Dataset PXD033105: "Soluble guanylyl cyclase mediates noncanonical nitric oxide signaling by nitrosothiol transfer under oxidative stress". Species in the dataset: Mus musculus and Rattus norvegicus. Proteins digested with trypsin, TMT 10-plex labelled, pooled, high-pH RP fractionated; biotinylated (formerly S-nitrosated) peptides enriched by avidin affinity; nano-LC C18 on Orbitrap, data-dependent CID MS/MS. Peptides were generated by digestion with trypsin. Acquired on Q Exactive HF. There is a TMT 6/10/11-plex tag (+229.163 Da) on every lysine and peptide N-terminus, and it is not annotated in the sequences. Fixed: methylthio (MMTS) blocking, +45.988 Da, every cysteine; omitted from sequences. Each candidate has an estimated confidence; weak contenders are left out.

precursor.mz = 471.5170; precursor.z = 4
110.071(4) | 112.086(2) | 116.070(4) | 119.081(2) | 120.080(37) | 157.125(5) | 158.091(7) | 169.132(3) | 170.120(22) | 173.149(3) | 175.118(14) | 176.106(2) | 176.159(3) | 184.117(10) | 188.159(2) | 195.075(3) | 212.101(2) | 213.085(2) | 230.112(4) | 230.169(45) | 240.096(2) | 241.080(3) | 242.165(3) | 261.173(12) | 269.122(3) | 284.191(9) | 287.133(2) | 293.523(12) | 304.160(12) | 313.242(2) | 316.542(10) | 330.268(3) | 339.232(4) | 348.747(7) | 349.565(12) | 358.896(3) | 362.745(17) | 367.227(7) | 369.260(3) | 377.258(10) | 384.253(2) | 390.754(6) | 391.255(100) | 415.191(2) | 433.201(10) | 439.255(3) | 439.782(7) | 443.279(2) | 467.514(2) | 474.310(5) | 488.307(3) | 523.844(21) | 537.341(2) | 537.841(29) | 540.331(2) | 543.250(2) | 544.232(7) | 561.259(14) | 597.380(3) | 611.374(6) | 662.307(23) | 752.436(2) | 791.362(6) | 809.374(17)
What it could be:
  HKGPPVFTQEER, probability 0.99
Elemental formula: C79[13C]8H137N21[15N]2O23
Calculated mass: 1882.0467 Da
Error: -4.1 ppm
Intensity explained: 72%
Cleavages seen: 11 of 11
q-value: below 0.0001
Measured neutral mass: 1882.039 Da
Assigned peaks: 175.118: y_1, 304.160: y_2, 433.201: y_3, 561.259: y_4, 662.307: y_5, 809.374: y_6, 367.227: b_1, 184.117: b_1 2+, 362.745: b_2 2+, 242.165: b_2 3+, 391.255: b_3 2+, 261.173: b_3 3+, 439.782: b_4 2+, 293.523: b_4 3+, 488.307: b_5 2+, 537.841: b_6 2+, 358.896: b_6 3+, 611.374: b_7 2+, 158.091: y_1-NH3, 287.133: y_2-NH3, 415.191: y_3-H2O, 543.250: y_4-H2O, 544.232: y_4-NH3, 791.362: y_6-H2O, 339.232: a_1, 212.101: internal TQ-H2O, 230.112: internal TQ, 110.071: imm. H, 112.086: imm. R-NH3, 120.080: imm. F, 230.169: whole tag